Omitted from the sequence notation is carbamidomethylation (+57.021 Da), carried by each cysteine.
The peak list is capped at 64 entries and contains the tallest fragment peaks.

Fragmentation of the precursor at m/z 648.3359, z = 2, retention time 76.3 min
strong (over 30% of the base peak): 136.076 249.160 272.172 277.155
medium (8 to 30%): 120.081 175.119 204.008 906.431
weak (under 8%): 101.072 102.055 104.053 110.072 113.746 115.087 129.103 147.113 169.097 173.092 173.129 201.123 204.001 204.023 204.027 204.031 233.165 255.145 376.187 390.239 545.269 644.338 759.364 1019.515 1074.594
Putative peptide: IYIFDVGTDPR 99%
Mods: none
Monoisotopic mass: 1294.6558 Da
Share of listed intensity explained: 84%
Measured neutral mass: 1294.657 Da
Order not fixed by the main ion series: I1-Y2, G7-D9
Peak labels:
* 120.081 = Imm-F
* 136.076 = Imm-Y
* 175.119 = y1
* 249.160 = a2
* 255.145 = y2-NH3
* 272.172 = y2
* 277.155 = b2
* 376.187 = internal IFD
* 390.239 = b3
* 545.269 = y5
* 644.338 = y6
* 759.364 = y7
* 906.431 = y8
* 1019.515 = y9

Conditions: Protein digestion was performed with trypsin. MS used: Q Exactive.